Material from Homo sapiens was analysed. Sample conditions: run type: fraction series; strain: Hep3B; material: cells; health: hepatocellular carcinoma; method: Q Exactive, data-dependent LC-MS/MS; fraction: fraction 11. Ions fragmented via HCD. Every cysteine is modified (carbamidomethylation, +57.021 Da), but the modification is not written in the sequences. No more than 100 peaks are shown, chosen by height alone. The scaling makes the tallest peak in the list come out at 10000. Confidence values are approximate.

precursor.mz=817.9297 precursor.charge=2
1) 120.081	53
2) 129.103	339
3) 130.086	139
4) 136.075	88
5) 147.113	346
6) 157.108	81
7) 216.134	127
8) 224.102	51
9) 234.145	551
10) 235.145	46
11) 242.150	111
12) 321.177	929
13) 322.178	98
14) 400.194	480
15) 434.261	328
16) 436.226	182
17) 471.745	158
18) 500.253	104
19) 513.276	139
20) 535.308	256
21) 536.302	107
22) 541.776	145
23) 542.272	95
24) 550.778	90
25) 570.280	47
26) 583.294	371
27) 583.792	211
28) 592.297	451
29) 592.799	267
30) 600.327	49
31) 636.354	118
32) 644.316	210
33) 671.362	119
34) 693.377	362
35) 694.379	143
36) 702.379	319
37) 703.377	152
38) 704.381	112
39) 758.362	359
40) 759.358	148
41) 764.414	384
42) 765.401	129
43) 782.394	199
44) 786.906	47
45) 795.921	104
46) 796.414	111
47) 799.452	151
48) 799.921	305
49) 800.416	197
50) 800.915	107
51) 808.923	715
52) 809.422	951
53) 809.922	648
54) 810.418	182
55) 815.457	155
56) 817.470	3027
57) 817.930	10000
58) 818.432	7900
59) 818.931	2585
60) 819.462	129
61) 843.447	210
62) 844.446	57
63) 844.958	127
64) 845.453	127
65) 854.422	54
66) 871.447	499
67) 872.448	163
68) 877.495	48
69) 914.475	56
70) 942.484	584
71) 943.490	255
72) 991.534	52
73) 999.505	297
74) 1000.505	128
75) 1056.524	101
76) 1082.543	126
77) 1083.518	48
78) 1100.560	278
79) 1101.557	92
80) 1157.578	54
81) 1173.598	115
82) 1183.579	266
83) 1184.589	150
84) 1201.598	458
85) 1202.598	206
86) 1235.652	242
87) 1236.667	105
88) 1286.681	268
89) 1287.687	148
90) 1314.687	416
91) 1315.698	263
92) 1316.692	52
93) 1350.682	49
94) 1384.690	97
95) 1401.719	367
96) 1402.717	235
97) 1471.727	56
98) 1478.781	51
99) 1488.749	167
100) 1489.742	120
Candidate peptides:
1. RQDLMNIAGTTLSSK 99%
PTMs: none | Calculated monoisotopic mass: 1633.8458 Da | Precursor error: -0.6 ppm | Cleavages seen: 13 of 14 | Protein: T-complex protein 1 subunit beta (CCT2, P78371) | Location: 156-170 | Species: Homo sapiens | Observed mass: 1633.845 Da | Residues whose order the peaks leave open: R1-Q2
Assignments: y1 = 147.113, y2 = 234.145, y3 = 321.177, y4 = 434.261, y5 = 535.308, y6 = 636.354, y7 = 693.377, y8 = 764.414, y9 = 877.495, y10 = 991.534, y12 = 1235.652, y13 = 1350.682, b3 = 400.194, b4 = 513.276, b5 = 644.316, b6 = 758.362, b7 = 871.447, b7 2+ = 436.226, b8 = 942.484, b8 2+ = 471.745, b9 = 999.505, b9 2+ = 500.253, b10 = 1100.560, b10 2+ = 550.778, b11 = 1201.598, b12 = 1314.687, b13 = 1401.719, b14 = 1488.749, y1-H2O = 129.103, y1-NH3 = 130.086, y2-H2O = 216.134, b7-NH3 = 854.422, b10-H2O = 1082.543, b10-NH3 = 1083.518, b10-H2O 2+ = 541.776, b11-H2O = 1183.579, b11-H2O 2+ = 592.297, b13-NH3 = 1384.690, b14-NH3 = 1471.727, a7 = 843.447, a11 = 1173.598, a12 = 1286.681, parent-H2O 2+ = 808.923, parent-NH3 2+ = 809.422, parent 2+ = 817.930, internal IAG = 242.150, y3 isotope = 322.178, b11-H2O 2+ isotope = 592.799, y7 isotope = 694.379, parent-NH3 2+ isotope = 809.922, parent-NH3 2+ 2nd isotope = 810.418, parent 2+ isotope = 818.432, parent 2+ 2nd isotope = 818.931, a7 isotope = 844.446, b7 isotope = 872.448, b8 isotope = 943.490, b9 isotope = 1000.505, b10 isotope = 1101.557, b11-H2O isotope = 1184.589, b11 isotope = 1202.598, a12 isotope = 1287.687, b12 isotope = 1315.698, b12 2nd isotope = 1316.692, b13 isotope = 1402.717, b14 isotope = 1489.742